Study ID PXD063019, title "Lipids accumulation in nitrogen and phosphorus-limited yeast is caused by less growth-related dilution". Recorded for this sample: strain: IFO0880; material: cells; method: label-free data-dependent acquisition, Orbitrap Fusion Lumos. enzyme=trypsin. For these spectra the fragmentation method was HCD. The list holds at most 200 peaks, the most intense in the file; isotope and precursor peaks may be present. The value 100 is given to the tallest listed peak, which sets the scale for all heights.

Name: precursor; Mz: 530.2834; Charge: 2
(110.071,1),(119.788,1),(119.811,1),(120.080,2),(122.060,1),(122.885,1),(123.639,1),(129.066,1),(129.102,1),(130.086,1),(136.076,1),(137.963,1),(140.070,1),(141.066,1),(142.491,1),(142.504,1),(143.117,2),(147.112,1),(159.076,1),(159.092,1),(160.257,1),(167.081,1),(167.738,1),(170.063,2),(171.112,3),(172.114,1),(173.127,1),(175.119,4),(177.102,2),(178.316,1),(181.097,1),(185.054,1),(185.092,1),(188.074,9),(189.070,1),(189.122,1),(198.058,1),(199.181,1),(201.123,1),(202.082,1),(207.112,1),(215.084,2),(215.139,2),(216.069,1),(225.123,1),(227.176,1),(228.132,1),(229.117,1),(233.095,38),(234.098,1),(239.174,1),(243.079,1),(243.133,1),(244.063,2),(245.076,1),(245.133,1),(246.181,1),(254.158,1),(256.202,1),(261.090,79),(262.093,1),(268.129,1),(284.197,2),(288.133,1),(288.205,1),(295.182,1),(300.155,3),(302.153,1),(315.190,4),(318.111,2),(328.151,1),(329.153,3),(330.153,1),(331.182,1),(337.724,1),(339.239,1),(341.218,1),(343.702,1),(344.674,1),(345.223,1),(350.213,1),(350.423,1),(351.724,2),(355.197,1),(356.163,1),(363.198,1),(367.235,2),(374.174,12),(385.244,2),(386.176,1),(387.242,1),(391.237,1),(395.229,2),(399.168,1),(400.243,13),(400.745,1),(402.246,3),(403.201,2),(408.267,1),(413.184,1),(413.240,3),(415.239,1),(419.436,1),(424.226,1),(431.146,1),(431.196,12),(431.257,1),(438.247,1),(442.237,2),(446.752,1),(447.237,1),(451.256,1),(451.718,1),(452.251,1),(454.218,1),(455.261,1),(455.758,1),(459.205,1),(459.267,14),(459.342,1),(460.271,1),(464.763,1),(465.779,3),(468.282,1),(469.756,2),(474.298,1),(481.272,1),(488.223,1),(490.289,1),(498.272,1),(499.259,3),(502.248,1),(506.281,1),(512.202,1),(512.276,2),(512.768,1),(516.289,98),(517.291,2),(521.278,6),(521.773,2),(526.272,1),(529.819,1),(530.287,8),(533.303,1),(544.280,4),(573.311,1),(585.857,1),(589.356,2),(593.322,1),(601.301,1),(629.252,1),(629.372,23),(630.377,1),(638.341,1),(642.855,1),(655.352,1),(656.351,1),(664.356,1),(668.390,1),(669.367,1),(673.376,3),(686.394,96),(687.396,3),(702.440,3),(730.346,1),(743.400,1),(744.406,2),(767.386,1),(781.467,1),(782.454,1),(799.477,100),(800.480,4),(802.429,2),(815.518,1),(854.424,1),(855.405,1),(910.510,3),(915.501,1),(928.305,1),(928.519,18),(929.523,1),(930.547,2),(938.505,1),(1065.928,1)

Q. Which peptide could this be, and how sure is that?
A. MELGLGGGGLR - 0.99

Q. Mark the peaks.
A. 175.119 y1+, 288.205 y2+, 345.223 y3+, 402.246 y4+, 459.267 y5+, 516.289 y6+, 629.372 y7+, 315.190 y7++, 686.394 y8+, 343.702 y8++, 799.477 y9+, 400.243 y9++, 928.519 y10+, 464.763 y10++, 261.090 b2+, 374.174 b3+, 431.196 b4+, 544.280 b5+, 601.301 b6+, 442.237 y5-NH3+, 499.259 y6-NH3+, 669.367 y8-NH3+, 782.454 y9-NH3+, 910.510 y10-H2O+, 455.758 y10-H2O++, 243.079 b2-H2O+, 356.163 b3-H2O+, 413.184 b4-H2O+, 526.272 b5-H2O+, 233.095 a2+, 403.201 a4+, 521.278 precursor-H2O++, 521.773 precursor-NH3++, 530.287 precursor++, 143.117 LG-CO internal, 171.112 LG internal, 215.139 EL-CO internal, 225.123 EL-H2O internal, 228.132 GLG internal, 243.133 EL internal, 284.197 LGL internal, 300.155 ELG internal, 341.218 LGLG internal, 413.240 ELGL internal, 172.114 LG internal isotope, 234.098 a2+ isotope, 262.093 b2+ isotope, 400.745 y9++ isotope, 460.271 y5+ isotope, 517.291 y6+ isotope, 630.377 y7+ isotope, 687.396 y8+ isotope, 800.480 y9+ isotope, 929.523 y10+ isotope

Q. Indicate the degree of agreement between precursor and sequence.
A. Calc. m/z 530.2844, error -1.9 ppm.